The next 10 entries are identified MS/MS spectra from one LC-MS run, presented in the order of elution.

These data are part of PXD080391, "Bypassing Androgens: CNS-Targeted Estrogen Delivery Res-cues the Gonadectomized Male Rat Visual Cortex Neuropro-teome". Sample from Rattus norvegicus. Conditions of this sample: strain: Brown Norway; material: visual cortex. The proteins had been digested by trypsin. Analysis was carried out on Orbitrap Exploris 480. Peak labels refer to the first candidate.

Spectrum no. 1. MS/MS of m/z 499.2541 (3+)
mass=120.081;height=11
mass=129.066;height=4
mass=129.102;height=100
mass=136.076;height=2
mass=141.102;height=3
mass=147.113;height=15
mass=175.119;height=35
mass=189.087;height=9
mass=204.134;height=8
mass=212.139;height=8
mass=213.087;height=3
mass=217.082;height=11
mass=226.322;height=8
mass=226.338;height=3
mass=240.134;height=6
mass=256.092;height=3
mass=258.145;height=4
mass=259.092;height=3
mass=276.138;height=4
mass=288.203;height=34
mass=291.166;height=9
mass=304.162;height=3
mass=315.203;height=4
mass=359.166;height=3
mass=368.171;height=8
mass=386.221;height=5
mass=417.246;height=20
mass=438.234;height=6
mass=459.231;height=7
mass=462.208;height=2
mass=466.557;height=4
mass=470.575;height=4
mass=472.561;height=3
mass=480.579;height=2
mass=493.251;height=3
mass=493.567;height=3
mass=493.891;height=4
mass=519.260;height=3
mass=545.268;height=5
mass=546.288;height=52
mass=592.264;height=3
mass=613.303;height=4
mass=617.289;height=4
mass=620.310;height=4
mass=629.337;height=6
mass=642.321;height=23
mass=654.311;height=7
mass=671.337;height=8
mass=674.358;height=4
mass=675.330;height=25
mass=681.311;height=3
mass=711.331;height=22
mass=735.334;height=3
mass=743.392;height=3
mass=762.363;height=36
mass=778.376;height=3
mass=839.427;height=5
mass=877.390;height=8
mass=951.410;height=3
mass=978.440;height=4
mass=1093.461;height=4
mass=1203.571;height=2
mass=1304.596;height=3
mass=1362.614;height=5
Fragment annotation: 147.113 -> y1 +K | 204.134 -> y2 +G | 291.166 -> y3 +S | 438.234 -> y4 +F | 654.311 -> y6 +SE | 711.331 -> y7 +G | 839.427 -> y8 +K | 459.231 -> b4 | 675.330 -> b13++ | 129.102 -> y1-H2O | 493.251 -> prec-H2O+++ | 120.081 -> imm F
Possible identities: {"TNRSPTKGSEFSGK": "99%"}
PTMs: none
Formula: C62H102N20O23
Matched intensity: 35%
Cleavages seen: 8 of 13
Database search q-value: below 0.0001
From protein: Receptor-type tyrosine-protein phosphatase zeta (Ptprz1, F1LMY3)
Neutral mass: 1494.740 Da
Further peaks fit a co-eluting peptide: KM(+15.99)KDTDSEEEIR (3+, m/z 499.57): 175.119 -> y1 | 276.138 -> b2 | 288.203 -> y2 | 417.246 -> y3 | 519.260 -> b4 | 546.288 -> y4 | 620.310 -> b5 | 735.334 -> b6 | 762.363 -> y6 | 877.390 -> y7 | 951.410 -> b8 | 978.440 -> y8 | 1093.461 -> y9

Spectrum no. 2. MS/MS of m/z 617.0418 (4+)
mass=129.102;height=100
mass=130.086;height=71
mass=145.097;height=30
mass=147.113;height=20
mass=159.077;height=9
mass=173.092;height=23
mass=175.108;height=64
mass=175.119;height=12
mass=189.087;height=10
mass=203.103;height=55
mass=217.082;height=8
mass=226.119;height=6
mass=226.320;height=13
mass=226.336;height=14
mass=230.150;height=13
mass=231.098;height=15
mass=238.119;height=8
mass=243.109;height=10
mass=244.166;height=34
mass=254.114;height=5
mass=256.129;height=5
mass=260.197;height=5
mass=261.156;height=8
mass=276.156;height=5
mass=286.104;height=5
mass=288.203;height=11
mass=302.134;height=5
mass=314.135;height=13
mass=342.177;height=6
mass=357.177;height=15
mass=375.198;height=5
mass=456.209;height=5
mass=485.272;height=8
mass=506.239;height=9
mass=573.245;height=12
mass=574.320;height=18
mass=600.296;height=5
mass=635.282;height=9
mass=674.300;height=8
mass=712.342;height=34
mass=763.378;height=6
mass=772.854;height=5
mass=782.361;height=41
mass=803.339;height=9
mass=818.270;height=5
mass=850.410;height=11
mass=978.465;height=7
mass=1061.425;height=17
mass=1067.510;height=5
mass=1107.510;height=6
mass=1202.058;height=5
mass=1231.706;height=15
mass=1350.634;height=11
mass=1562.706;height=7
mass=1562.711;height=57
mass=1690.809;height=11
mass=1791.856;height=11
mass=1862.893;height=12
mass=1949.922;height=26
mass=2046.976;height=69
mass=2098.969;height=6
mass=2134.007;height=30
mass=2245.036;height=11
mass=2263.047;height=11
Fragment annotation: 147.113 -> y1 +K | 261.156 -> y2 +N | 375.198 -> y3 +N | 506.239 -> y4 +M | 635.282 -> y5 +E | 763.378 -> y6 +K | 850.410 -> y7 +S | 978.465 -> y8 +Q | 1107.510 -> y9 +E | 1350.634 -> y11 +DK | 1562.711 -> y13 +PD | 1690.809 -> y14 +K | 1791.856 -> y15 +T | 1862.893 -> y16 +A | 1949.922 -> y17 +S | 2046.976 -> y18 +P | 2134.007 -> y19 +S | 1067.510 -> y19++ | 2263.047 -> y20 +E | 203.103 -> b2 +TT | 674.300 -> b7 | 129.102 -> y1-H2O | 130.086 -> y1-NH3 | 772.854 -> y13-H2O++ | 2245.036 -> y20-H2O | 314.135 -> b3-H2O | 175.108 -> a2 | 145.097 -> AT-CO internal | 159.077 -> SA internal | 173.092 -> AT internal | 189.087 -> ES-CO internal | 217.082 -> ES internal | 230.150 -> TK internal | 231.098 -> TE internal | 238.119 -> PSA-H2O internal | 256.129 -> PSA internal | 357.177 -> PSAT internal | 456.209 -> KPDD internal | 485.272 -> PSATK internal
Possible identities: {"TTESPSATKPDDKEQSKEMNNK": "99%"}
PTMs: none
Formula: C99H165N29O42S
Matched intensity: 73%
Cleavages seen: 18 of 21
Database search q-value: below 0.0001
From protein: Microtubule-associated protein 6 (Map6, Q63560)
Neutral mass: 2464.138 Da

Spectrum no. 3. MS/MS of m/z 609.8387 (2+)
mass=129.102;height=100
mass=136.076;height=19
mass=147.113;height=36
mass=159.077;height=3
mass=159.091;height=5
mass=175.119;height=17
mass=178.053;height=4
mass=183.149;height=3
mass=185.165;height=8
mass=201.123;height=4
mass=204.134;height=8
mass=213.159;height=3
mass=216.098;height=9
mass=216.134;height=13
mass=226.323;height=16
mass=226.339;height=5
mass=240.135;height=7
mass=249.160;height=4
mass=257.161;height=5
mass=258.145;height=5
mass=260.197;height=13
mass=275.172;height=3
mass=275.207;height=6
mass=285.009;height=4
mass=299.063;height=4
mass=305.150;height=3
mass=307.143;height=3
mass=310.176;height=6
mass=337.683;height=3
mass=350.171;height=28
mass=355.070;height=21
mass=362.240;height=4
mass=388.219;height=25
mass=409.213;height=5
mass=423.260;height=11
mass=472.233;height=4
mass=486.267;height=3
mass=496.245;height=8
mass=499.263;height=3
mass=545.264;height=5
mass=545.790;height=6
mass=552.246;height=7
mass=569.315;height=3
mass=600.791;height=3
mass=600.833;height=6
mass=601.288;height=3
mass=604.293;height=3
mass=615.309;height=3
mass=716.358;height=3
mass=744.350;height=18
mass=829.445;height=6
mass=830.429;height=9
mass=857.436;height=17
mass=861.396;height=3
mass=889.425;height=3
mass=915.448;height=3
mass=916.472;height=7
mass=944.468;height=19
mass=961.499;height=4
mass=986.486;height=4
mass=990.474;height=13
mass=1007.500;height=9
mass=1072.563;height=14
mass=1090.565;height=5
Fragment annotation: 147.113 -> y1 +K | 275.207 -> y2 +K | 362.240 -> y3 +S | 486.267 -> b4 | 615.309 -> b5 +E | 744.350 -> b6 +E | 857.436 -> b7 +L | 944.468 -> b8 +S | 1072.563 -> b9 +K | 129.102 -> y1-H2O | 716.358 -> a6 | 829.445 -> a7 | 916.472 -> a8 | 600.833 -> prec-H2O++
Possible identities: {"RTVEEELSKK": "99%"}
PTMs: none
Formula: C51H91N15O19
Matched intensity: 40%
Cleavages seen: 6 of 9
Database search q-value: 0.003
From protein: Protein phosphatase inhibitor 2 (Ppp1r2, P50411)
Neutral mass: 1217.663 Da

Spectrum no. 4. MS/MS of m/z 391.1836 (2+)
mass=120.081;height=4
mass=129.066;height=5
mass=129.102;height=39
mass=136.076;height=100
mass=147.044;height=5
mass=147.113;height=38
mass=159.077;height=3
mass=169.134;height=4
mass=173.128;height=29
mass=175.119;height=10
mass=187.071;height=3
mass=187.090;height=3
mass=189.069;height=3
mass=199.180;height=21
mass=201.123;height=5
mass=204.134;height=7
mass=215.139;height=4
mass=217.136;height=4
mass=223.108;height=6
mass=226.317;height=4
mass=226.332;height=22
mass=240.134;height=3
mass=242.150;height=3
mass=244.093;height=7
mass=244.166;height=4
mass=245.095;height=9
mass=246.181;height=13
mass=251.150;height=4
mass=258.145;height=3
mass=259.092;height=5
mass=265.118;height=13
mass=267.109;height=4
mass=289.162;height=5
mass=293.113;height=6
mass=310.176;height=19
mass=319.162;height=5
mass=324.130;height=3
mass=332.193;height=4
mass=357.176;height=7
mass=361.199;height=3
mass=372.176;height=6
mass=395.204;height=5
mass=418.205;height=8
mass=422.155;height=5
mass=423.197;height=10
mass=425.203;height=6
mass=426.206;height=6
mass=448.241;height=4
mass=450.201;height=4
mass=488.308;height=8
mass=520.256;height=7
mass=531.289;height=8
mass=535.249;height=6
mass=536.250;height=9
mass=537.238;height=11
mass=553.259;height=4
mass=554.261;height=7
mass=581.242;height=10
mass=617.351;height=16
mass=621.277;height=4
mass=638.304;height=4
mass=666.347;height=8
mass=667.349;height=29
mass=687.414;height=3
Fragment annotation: 147.113 -> y1 +K | 204.134 -> y2 +G | 319.162 -> y3 +D | 450.201 -> y4 +M | 581.242 -> y5 +M | 201.123 -> b2 +SI | 129.102 -> y1-H2O | 173.128 -> a2
Possible identities: {"SIMMDGK": "99%"}
PTMs: none
Formula: C31H56N8O11S2
Matched intensity: 22%
Cleavages seen: 5 of 6
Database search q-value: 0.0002
From protein: Glucose-6-phosphate isomerase (Gpi, Q6P6V0)
Neutral mass: 780.353 Da

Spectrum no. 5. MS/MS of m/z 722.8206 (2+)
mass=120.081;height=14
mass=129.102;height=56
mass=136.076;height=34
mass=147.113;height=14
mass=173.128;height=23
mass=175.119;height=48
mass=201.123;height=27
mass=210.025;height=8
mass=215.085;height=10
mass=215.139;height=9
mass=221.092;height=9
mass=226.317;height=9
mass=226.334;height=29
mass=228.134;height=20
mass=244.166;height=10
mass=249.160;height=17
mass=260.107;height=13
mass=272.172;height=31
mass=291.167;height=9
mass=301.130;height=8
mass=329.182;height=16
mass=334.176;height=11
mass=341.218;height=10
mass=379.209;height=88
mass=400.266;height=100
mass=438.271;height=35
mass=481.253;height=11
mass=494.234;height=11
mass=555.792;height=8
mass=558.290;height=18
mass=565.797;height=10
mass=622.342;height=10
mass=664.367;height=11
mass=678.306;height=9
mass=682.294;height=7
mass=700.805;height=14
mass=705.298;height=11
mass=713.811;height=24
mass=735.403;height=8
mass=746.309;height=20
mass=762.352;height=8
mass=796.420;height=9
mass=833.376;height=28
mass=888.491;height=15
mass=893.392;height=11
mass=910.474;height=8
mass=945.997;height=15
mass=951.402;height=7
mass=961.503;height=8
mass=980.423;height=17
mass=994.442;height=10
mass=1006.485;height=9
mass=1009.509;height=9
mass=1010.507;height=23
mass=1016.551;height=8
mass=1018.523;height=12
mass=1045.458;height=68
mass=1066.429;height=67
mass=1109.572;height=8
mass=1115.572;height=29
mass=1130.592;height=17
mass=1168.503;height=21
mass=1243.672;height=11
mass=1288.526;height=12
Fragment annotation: 175.119 -> y1 +R | 379.209 -> y3 +FG | 494.234 -> y4 +D | 260.107 -> b3 +GAM | 951.402 -> b9 | 1066.429 -> b10 +D | 762.352 -> y6-NH3 | 893.392 -> y7-NH3 | 980.423 -> y8-NH3 | 1168.503 -> y10-NH3 | 713.811 -> prec-H2O++ | 120.081 -> imm F
Possible identities: {"GAMTSSMERDFGR": "90%"}
PTMs: none
Formula: C57H93N19O21S2
Matched intensity: 26%
Cleavages seen: 4 of 12
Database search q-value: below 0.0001
Neutral mass: 1443.627 Da

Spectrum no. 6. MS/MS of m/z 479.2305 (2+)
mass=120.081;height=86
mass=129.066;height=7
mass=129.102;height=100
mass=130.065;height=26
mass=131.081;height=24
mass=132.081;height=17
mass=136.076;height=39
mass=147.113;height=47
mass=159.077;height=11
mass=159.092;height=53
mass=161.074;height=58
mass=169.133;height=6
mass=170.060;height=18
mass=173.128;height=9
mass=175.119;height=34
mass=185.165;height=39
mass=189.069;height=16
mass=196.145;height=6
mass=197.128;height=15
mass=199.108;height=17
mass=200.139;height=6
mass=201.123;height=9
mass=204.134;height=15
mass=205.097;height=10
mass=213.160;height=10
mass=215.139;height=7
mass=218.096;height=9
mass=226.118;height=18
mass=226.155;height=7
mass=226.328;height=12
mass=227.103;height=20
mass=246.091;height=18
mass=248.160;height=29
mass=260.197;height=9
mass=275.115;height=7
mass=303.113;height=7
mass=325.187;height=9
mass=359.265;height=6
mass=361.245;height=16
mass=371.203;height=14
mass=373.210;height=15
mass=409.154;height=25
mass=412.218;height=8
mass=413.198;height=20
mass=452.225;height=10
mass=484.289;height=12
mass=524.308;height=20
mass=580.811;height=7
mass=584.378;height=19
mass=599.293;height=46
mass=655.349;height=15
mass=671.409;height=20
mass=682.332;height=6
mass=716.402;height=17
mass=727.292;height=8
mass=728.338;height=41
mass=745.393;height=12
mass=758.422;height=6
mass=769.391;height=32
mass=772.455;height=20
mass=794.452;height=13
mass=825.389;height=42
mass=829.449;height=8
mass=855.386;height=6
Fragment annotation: 147.113 -> y1 +K | 248.160 -> y2 +T | 361.245 -> y3 +L | 524.308 -> y4 +Y | 655.349 -> y5 +M | 769.391 -> y6 +N | 189.069 -> b2 +GM | 303.113 -> b3 +N | 129.102 -> y1-H2O | 161.074 -> a2 | 275.115 -> a3 | 409.154 -> NMY internal | 136.076 -> imm Y
Possible identities: {"GMNMYLTK": "99%"}
PTMs: none
Formula: C41H68N10O12S2
Matched intensity: 32%
Cleavages seen: 6 of 7
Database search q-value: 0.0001
From protein: Aminopeptidase (Npepps, F1M9V7)
Neutral mass: 956.446 Da
Further peaks fit a co-eluting peptide: MPEFYNR (2+, m/z 478.72): 175.119 -> y1 | 452.225 -> y3 | 599.293 -> y4 | 728.338 -> y5 | 825.389 -> y6

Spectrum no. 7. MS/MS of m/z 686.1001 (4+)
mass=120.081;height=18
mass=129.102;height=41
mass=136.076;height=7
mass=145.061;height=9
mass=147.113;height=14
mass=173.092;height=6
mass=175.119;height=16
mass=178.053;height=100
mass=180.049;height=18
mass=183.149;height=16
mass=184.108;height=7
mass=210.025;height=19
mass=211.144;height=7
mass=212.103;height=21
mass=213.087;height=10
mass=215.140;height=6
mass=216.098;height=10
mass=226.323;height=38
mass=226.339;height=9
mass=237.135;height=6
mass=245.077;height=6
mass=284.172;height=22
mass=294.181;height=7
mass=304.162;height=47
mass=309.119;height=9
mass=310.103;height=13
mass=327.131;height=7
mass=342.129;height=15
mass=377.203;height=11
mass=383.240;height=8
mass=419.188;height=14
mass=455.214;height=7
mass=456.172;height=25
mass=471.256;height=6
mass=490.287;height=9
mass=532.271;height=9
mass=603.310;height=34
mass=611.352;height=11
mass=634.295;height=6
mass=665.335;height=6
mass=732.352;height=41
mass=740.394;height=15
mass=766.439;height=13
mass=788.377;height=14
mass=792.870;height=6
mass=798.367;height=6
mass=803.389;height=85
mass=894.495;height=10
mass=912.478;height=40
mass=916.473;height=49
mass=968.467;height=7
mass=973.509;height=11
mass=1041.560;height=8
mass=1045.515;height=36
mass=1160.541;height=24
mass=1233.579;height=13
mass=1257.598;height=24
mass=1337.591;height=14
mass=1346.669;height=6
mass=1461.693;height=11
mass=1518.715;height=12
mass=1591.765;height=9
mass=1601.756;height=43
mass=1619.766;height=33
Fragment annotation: 147.113 -> y1 +K | 284.172 -> y2 +H | 383.240 -> y3 +V | 611.352 -> y5 +DI | 740.394 -> y6 +E | 912.478 -> y8 +TA | 1257.598 -> y23++ | 471.256 -> b4 | 798.367 -> b7 +DPD | 968.467 -> b9 +GL | 1233.579 -> b11 +HQ | 1346.669 -> b12 +L | 1461.693 -> b13 +D | 1518.715 -> b14 +G | 1619.766 -> b15 +T | 129.102 -> y1-H2O | 211.144 -> b2-NH3 | 419.188 -> b8-H2O++ | 1601.756 -> b15-H2O | 1591.765 -> a15
Possible identities: {"KVQDDPDGLHQLDGTPLTAEDIVHK": "99%"}
PTMs: none
Formula: C118H189N33O42
Matched intensity: 29%
Cleavages seen: 15 of 24
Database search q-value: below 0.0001
From protein: Secretogranin-3 (Scg3, P47868)
Neutral mass: 2740.371 Da
Further peaks fit a co-eluting peptide: NPDELAEALDER (2+, m/z 686.32): 175.119 -> y1 | 212.103 -> b2 | 304.162 -> y2 | 327.131 -> b3 | 456.172 -> b4 | 532.271 -> y4 | 603.310 -> y5 | 732.352 -> y6 | 803.389 -> y7 | 916.473 -> y8 | 1045.515 -> y9 | 1160.541 -> y10

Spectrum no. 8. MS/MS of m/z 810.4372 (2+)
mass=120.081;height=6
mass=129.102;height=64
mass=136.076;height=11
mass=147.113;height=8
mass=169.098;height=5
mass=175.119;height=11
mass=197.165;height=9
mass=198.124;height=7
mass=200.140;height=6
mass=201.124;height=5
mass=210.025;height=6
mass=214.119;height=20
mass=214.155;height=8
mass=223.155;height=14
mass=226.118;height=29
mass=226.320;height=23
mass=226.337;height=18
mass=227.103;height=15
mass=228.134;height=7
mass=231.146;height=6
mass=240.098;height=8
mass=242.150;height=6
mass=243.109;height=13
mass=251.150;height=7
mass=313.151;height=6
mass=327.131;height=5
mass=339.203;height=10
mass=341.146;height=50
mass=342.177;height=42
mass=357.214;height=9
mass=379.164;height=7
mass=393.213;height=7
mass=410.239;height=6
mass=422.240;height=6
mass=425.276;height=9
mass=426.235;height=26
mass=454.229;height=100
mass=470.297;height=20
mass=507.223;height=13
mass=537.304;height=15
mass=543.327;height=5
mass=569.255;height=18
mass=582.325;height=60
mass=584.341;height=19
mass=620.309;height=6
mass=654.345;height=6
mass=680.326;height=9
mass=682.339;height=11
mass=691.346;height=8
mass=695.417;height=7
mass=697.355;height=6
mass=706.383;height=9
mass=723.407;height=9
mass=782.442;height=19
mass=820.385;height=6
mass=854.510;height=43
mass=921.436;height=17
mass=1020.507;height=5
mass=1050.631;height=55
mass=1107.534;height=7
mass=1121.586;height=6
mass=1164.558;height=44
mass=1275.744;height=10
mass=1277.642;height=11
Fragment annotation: 175.119 -> y1 +R | 543.327 -> y5 | 854.510 -> y8 +PTL | 1050.631 -> y10 +PV | 1275.744 -> y12 +PQ | 240.098 -> b2-H2O | 327.131 -> b3-H2O
Possible identities: {"EQSPQPVPTLGPLTR": "90%"}
PTMs: none
Formula: C71H118N20O23
Matched intensity: 13%
Cleavages seen: 5 of 14
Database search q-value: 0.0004
From protein: Transmembrane prolyl 4-hydroxylase (P4htm, A6I372)
Neutral mass: 1618.860 Da

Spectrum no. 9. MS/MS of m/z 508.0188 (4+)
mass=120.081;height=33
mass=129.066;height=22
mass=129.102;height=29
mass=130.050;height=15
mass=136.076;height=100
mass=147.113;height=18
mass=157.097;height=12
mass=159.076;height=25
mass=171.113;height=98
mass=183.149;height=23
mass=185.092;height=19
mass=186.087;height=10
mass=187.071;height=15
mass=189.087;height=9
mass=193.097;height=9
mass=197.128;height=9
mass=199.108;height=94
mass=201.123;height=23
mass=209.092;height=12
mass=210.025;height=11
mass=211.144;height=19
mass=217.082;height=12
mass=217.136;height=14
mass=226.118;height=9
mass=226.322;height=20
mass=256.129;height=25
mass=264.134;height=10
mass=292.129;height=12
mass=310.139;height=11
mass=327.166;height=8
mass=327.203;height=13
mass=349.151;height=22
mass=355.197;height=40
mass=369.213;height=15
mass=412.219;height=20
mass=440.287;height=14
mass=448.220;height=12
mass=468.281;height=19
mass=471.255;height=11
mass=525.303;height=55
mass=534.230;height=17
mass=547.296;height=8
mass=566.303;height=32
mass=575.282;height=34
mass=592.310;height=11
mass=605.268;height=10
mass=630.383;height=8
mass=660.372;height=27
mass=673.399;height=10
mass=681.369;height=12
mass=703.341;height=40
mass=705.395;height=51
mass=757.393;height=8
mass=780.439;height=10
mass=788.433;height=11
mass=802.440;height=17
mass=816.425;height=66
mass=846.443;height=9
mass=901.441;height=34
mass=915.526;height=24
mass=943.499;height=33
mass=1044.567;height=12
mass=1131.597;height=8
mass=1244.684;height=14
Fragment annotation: 147.113 -> y1 +K | 673.399 -> y5 | 802.440 -> y6 +E | 915.526 -> y7 +L | 1044.567 -> y8 +E | 1131.597 -> y9 +S | 566.303 -> y9++ | 1244.684 -> y10 +L | 471.255 -> b4 | 129.102 -> y1-H2O | 226.118 -> b2-NH3
Possible identities: {"NKDLEGQLSELEQRLEK": "90%"}
PTMs: none
Formula: C85H145N25O32
Matched intensity: 13%
Cleavages seen: 8 of 16
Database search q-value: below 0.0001
From protein: Homer protein homolog 1 (Homer1, Q9Z214)
Neutral mass: 2028.046 Da

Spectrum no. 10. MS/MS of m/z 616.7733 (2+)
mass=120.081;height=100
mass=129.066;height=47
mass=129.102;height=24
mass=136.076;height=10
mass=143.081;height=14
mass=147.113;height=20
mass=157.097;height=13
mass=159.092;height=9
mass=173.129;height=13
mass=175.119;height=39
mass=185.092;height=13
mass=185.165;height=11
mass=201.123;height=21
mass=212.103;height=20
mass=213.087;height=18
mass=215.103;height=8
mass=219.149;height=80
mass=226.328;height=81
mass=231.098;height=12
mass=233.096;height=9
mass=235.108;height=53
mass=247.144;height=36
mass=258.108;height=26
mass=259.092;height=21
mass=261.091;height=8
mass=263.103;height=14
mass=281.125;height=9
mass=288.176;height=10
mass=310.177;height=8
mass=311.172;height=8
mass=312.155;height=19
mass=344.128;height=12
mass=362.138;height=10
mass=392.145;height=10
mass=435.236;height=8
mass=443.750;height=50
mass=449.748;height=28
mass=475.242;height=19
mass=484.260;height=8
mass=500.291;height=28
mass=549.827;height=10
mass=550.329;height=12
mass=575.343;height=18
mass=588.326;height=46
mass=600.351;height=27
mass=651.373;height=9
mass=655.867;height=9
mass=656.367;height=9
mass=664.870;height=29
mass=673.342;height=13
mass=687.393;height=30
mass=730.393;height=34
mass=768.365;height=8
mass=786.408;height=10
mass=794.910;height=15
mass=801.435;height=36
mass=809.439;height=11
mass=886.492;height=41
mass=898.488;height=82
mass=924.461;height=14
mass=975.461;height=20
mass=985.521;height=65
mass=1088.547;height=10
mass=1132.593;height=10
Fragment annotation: 147.113 -> y1 +K | 310.177 -> y2 +Y | 263.103 -> b2 +DF | 129.102 -> y1-H2O | 235.108 -> a2 | 120.081 -> imm F | 136.076 -> imm Y | 159.092 -> imm W
Possible identities: {"DFNMTGWAYK": "90%"}
PTMs: none
Formula: C57H77N13O16S
Matched intensity: 16%
Cleavages seen: 3 of 9
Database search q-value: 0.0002
From protein: Protein phosphatase 1H (Ppm1h, Q5M821)
Neutral mass: 1231.532 Da
Further peaks fit a co-eluting peptide: VFSPNVLNWR (2+, m/z 616.33): 175.119 -> y1 | 247.144 -> b2 | 475.242 -> y3 | 588.326 -> y4 | 687.393 -> y5 | 801.435 -> y6 | 898.488 -> y7 | 985.521 -> y8 | 1132.593 -> y9